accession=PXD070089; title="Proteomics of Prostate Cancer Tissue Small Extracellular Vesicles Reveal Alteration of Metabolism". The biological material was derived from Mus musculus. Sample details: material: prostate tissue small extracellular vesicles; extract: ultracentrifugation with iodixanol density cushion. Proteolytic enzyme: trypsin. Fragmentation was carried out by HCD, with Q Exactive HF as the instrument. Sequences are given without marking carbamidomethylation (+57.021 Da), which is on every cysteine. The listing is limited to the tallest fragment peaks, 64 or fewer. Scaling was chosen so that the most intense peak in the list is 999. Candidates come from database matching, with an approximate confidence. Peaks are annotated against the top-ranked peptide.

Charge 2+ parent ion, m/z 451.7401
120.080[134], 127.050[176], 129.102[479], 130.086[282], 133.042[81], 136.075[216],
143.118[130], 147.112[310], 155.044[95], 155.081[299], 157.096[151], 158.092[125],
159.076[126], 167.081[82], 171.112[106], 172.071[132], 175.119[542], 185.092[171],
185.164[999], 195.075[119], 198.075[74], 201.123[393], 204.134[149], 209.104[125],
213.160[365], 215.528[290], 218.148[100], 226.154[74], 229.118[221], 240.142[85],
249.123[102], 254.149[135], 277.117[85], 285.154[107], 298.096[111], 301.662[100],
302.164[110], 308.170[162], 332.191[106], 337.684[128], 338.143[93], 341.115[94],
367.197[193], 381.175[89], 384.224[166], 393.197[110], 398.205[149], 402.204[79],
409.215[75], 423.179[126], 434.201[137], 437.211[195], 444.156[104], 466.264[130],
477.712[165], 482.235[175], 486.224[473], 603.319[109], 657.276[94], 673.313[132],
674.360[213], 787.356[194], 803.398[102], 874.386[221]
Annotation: 129.102: y1-H2O+, 201.123: a2+, 147.112: y1+, 130.086: y1-NH3+, 229.118: b2+, 136.075: immonium Y, 674.360: y6+, 437.211: b4+, 367.197: y3+, 308.170: AHV internal, 204.134: y2+, 466.264: y4+, 337.684: y6++, 302.164: y5++, 393.197: y7-H2O++, 603.319: y5+, 803.398: y7+, 338.143: EAH internal, 402.204: y7++, 409.215: a4+
Possible peptides:
* VEAHVYGK	0.99
PTMs: none
Precursor error: -0.1 ppm
Bond coverage: 7 of 7
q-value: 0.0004
Source protein: Titin (Ttn, A2ASS6)
Residues: 20707-20714
Taxon: Mus musculus
Observed mass: 901.466 Da
Order not shown by the fragments: none